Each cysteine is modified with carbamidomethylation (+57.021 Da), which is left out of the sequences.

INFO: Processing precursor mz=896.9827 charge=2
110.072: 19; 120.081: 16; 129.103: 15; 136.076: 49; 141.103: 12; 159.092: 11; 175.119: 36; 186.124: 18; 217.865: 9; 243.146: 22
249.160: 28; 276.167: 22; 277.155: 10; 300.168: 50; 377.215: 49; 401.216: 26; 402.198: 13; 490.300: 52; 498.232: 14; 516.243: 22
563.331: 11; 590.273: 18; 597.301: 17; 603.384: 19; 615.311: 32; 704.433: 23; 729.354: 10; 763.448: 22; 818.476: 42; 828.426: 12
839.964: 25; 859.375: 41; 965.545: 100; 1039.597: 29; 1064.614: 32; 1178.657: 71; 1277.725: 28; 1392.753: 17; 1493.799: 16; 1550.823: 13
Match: K[GG]GTDVNVFNTILTTR - 99%
Mods: a diglycine remnant of ubiquitin on K1
Molecular formula: C77H129N23O26
Precursor error: +1.6 ppm
Share of listed intensity explained: 67%
Backbone bonds with an ion: 14 of 14
Residues the ladder does not order: none
Fragment ions: y8 = 965.545 | y10 = 1178.657 | y4 = 490.300 | b2 = 300.168 | y3 = 377.215 | y7 = 818.476 | y1 = 175.119 | y9 = 1064.614 | b5 = 615.311 | y11 = 1277.725 | b3 = 401.216 | y6 = 704.433 | b4 = 516.243 | y2 = 276.167 | y5 = 603.384 | y12 = 1392.753 | b5-H2O = 597.301 | y13 = 1493.799 | immonium F = 120.081 | b4-H2O = 498.232 | y14 = 1550.823 | b7 = 828.426 | b6 = 729.354

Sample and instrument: Sample origin: Homo sapiens. Sample details: strain: U2OS; material: cells; treatment: MG132 (proteasome inhibitor); dose: 10 µM; time: 4 h; medium: DMEM with 10% fetal bovine serum; extract: diGly (K-ε-GG) antibody enrichment; fraction: pool P1. enzyme=trypsin. MS2 spectra: HCD, acquired on Q Exactive.